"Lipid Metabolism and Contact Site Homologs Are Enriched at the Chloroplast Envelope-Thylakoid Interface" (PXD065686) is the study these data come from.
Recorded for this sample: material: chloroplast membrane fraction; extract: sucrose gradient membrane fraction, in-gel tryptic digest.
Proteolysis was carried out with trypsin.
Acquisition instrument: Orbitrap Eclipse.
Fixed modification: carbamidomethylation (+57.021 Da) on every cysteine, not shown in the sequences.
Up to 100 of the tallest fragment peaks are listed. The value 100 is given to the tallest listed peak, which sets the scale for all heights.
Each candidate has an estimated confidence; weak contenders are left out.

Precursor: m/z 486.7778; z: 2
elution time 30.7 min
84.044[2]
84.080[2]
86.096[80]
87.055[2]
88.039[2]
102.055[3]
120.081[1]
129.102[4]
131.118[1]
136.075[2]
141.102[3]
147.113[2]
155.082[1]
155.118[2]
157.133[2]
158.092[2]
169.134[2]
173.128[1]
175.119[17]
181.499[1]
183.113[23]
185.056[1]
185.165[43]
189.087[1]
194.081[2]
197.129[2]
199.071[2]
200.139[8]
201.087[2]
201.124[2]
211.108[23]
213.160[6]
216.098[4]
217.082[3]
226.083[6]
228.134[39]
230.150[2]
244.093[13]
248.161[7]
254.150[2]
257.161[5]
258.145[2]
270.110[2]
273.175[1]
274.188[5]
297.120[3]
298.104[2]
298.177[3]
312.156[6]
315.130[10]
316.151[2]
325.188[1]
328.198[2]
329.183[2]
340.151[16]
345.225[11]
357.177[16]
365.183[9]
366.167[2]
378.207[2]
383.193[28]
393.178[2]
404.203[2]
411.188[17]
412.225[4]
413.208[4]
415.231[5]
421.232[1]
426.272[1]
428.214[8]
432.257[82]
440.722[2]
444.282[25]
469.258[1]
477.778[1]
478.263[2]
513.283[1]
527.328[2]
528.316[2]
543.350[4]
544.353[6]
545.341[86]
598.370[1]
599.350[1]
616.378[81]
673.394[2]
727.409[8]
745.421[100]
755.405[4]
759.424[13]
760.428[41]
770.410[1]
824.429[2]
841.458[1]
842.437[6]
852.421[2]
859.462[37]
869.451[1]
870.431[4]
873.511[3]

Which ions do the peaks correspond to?
175.119 -> y1 +R, 274.188 -> y2 +V, 345.225 -> y3 +A, 432.257 -> y4 +S, 545.341 -> y5 +I, 273.175 -> y5++, 616.378 -> y6 +A, 745.421 -> y7 +E, 859.462 -> y8 +N, 228.134 -> b2 +LN, 357.177 -> b3 +E, 428.214 -> b4 +A, 158.092 -> y1-NH3, 257.161 -> y2-NH3, 328.198 -> y3-NH3, 415.231 -> y4-NH3, 527.328 -> y5-H2O, 528.316 -> y5-NH3, 598.370 -> y6-H2O, 599.350 -> y6-NH3, 727.409 -> y7-H2O, 841.458 -> y8-H2O, 842.437 -> y8-NH3, 421.232 -> y8-H2O++, 211.108 -> b2-NH3, 340.151 -> b3-NH3, 411.188 -> b4-NH3, 200.139 -> a2, 329.183 -> a3, 478.263 -> p-NH3++, 173.128 -> int(IS-CO), 183.113 -> int(IS-H2O), 201.087 -> int(EA), 201.124 -> int(IS), 216.098 -> int(NE-CO), 226.083 -> int(NE-H2O), 244.093 -> int(NE), 258.145 -> int(SAV), 297.120 -> int(NEA-H2O), 315.130 -> int(NEA), 84.044 -> imm. E-H2O, 86.096 -> imm. L/I, 87.055 -> imm. N, 102.055 -> imm. E

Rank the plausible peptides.
LNEAISAVR (secure)

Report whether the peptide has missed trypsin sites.
None.